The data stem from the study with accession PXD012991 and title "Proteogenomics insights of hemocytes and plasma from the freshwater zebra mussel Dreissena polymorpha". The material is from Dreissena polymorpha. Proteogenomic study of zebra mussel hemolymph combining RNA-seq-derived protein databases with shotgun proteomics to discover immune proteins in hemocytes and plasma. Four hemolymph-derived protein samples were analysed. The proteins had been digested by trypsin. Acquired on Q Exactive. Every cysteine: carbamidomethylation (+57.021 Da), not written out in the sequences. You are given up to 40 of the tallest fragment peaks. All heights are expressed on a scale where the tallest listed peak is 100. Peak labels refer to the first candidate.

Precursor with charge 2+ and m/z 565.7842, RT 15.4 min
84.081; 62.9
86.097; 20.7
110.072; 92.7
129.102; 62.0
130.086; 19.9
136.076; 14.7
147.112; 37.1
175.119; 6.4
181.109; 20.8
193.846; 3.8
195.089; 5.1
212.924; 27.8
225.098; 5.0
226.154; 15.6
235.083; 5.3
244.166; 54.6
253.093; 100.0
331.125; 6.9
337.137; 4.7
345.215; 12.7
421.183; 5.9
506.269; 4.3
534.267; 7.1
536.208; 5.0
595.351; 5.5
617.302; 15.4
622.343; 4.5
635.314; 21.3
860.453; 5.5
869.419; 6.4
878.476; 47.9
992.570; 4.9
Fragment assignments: 147.112 -> y1 +K, 244.166 -> y2 +P, 345.215 -> y3 +T, 595.351 -> y5 +HL, 878.476 -> y8 +PAD, 253.093 -> b2 +HD, 421.183 -> b4 +PA, 536.208 -> b5 +D, 337.137 -> b6++ +H, 129.102 -> y1-H2O, 130.086 -> y1-NH3, 226.154 -> y2-H2O, 235.083 -> b2-H2O, 225.098 -> a2, 534.267 -> PADHL internal, 635.314 -> PADHLT internal, 84.081 -> immonium K-NH3, 86.097 -> immonium L/I, 110.072 -> immonium H
Putative IDs:
* HDPADHLTPK (prob. 99%)
PTMs: none | Formula: C49H75N15O16 | Precursor error: +2.0 ppm | Matched intensity: 82% | Bond coverage: 7 of 9 | Source protein: Reelin (DPMN_131701, A0A9D4FR46) | Protein positions: 2204-2213 | Taxon: Dreissena polymorpha